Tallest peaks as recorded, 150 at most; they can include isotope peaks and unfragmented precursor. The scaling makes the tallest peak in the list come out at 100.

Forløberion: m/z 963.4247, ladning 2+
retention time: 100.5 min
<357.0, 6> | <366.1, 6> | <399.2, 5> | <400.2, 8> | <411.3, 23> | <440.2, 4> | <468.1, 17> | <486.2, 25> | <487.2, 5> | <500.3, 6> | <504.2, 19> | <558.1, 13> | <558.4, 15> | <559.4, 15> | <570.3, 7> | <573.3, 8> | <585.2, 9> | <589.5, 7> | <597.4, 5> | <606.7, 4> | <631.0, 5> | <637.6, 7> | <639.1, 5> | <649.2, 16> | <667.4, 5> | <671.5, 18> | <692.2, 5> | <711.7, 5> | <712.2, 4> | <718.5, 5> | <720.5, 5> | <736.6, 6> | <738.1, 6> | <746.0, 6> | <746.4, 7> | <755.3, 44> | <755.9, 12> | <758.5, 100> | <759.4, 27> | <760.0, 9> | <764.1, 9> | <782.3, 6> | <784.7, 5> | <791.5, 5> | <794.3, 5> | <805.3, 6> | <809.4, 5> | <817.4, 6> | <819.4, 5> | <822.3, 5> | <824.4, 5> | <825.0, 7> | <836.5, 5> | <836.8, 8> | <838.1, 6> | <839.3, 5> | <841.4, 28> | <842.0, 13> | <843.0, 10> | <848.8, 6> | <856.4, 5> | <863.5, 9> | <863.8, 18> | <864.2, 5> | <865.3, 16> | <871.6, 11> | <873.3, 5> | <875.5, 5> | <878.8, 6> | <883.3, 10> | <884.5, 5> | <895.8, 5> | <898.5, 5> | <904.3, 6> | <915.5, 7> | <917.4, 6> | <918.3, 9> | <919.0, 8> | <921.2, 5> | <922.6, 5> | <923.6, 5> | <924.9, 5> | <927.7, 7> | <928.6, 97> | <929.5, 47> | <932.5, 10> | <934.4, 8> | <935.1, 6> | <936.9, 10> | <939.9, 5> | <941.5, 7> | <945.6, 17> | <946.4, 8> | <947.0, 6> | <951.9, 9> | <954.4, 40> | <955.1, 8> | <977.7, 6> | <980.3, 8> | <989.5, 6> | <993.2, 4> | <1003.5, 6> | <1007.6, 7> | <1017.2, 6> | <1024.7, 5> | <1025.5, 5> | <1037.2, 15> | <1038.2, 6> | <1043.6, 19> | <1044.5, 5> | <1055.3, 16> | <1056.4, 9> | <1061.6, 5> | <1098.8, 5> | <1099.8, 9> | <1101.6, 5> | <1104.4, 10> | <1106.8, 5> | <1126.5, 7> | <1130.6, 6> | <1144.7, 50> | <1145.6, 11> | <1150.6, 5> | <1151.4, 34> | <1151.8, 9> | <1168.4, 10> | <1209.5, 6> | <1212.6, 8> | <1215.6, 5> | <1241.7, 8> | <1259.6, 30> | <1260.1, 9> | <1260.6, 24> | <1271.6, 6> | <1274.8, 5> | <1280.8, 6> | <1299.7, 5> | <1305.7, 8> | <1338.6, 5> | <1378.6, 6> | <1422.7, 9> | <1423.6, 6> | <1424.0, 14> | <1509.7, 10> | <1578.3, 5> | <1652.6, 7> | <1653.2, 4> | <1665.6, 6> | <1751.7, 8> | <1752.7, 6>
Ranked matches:
1. (fo)-TDGDSYDTDGISLFHVR (0.85)
2. something unlisted (0.15)
Modified residues: formylation on the N-terminus
Mass error: -4.7 ppm
Share of listed intensity explained: 50%
Backbone bonds with an ion: 14 of 16
Observed mass: 1924.835 Da
Stretches of unproven order: T1-D2, G3-D4
Peaks accounted for:
b4-H2O 399.2
y3 411.3
b5-H2O 486.2
b5-H2O 13C 487.2
b5 504.2
y4 558.4
b6-H2O 649.2
y5 671.5
y13++ 755.3
y6 758.5
y6 13C 759.4
b7-H2O 764.1
b7 782.3
y15++ 841.4
b8-H2O 865.3
y7 871.6
b8 883.3
y8 928.6
y8 13C 929.5
prec-H2O++ 954.4
b9-H2O 980.3
b10-H2O 1037.2
b10-H2O 13C 1038.2
y9 1043.6
y9 13C 1044.5
b10 1055.3
b10 13C 1056.4
y10 1144.7
y10 13C 1145.6
b11 1168.4
y11-H2O 1241.7
y11 1259.6
y12 1422.7
y12 13C 1423.6
y13 1509.7
b15 1652.6
b16 1751.7
b16 13C 1752.7

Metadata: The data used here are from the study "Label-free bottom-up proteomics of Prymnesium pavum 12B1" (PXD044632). The biological source of the sample is Prymnesium parvum. Sample details: strain: 12B1; material: lyophilized cell pellet; extract: tryptic peptides (urea/SDS lysate). Protease used: trypsin. Tandem mass spectra were obtained on Orbitrap Fusion by means of CID fragmentation. The fragment scans are low resolution (about ±0.5 m/z).